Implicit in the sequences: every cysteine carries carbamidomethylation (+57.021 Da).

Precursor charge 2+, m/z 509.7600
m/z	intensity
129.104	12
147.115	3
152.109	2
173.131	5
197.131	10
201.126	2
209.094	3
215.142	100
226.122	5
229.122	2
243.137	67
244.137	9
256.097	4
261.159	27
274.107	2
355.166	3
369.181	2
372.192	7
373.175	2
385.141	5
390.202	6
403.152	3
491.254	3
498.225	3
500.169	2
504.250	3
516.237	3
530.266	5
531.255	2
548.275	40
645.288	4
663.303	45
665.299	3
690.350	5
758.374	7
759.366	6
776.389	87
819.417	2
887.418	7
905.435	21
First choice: LELDGTENK [low, 50%]; or IELDGTENK [low, 50%]
Mass alone cannot separate the I and L versions.
Identified fragments, taking the likeliest candidate: {"y1": 147.115, "y2": 261.159, "y3": 390.202, "y4": 491.254, "y5": 548.275, "y6": 663.303, "y7": 776.389, "y8": 905.435, "b2": 243.137, "y1-18": 129.104, "y3-18": 372.192, "y3-17": 373.175, "y5-18": 530.266, "y6-18": 645.288, "y7-18": 758.374, "y7-17": 759.366, "y8-18": 887.418, "a2": 215.142, "LD-28 internal": 201.126, "LD internal": 229.122, "DGT-18 internal": 256.097, "DGT internal": 274.107, "DGTE internal": 403.152}

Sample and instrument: Sample: Homo sapiens. MS2 fragmentation method: HCD.